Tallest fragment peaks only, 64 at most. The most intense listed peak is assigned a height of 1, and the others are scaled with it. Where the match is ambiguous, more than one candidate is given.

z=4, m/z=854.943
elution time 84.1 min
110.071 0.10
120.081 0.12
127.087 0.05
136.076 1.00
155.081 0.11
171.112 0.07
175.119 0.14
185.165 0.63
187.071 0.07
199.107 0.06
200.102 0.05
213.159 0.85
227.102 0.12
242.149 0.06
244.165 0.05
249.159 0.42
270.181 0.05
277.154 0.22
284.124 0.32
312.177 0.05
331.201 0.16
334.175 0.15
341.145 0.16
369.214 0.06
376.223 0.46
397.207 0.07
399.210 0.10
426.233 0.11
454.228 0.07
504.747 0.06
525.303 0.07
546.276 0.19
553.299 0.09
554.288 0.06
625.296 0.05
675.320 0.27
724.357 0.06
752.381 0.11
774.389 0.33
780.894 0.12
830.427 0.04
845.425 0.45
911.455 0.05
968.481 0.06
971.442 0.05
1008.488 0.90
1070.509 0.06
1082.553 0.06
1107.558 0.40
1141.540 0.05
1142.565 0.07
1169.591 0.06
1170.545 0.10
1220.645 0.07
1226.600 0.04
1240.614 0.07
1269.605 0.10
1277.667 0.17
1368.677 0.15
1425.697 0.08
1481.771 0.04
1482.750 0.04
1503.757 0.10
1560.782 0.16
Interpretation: VLYLGAASGTTVSHVSDVVGPEGLVYAVEFSHR
Probability correct: 99%
Formula: C154H238N40O48
Calculated mass: 3415.7412 Da
Explained peaks: imm H (110.071), imm F (120.081), internal GP-CO (127.087), imm Y (136.076), internal GP (155.081), internal LG (171.112), y1 (175.119), a2 (185.165), internal EG (187.071), internal PE-CO (199.107), internal GAA (200.102), b2 (213.159), internal PE (227.102), internal LGA (242.149), internal LY-CO (249.159), internal GLV (270.181), internal LY (277.154), internal GPE (284.124), y2 (312.177), internal YLG (334.175), internal GPEG (341.145), b3 (376.223), internal PEGL (397.207), y3 (399.210), y8++ (504.747), y4 (546.276), y5 (675.320), y13++ (752.381), y6 (774.389), y14++ (780.894), y15++ (830.427), y7 (845.425), y8 (1008.488), y9 (1107.558), y21++ (1142.565), b13 (1220.645), y11 (1277.667), y13 (1503.757), y14 (1560.782)

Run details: In terms of species, the sample is from Drosophila melanogaster. The proteins had been digested by trypsin. Spectra from Q Exactive, fragmentation method HCD.